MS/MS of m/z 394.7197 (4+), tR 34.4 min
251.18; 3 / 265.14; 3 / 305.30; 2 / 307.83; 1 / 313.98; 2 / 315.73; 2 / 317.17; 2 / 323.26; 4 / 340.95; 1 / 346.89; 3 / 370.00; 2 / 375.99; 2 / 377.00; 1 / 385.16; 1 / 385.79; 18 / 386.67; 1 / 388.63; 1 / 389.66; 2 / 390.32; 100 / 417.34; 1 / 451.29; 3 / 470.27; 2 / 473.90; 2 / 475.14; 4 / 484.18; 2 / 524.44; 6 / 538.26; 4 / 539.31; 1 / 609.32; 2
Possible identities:
- (+304.21)-SHTLSHASYLR (very high)
Calculated mass: 1574.8490 Da; Intensity explained: 69%; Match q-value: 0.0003; Species: Homo sapiens; Neutral mass: 1574.850 Da
Explained peaks: 390.32 precursor-H2O 4+, 524.44 y9 2+, 538.26 y4, 451.29 y3, 265.14 b2 2+, 484.18 b6 2+, 473.90 y8 2+, 305.30 y5 2+, 539.31 y4 M+1

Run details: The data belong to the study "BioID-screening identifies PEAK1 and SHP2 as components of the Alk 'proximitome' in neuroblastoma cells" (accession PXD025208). The material is from Homo sapiens. Experimental condition: strain: neuroblastoma cell line expressing inducible ALK-BirA*; material: cells; extract: streptavidin pull-down of biotinylated proteins. Cleavage enzyme: trypsin. Instrument used: Orbitrap Fusion Lumos. Fragmentation used: CID. Fragment tolerance: 0.5 m/z.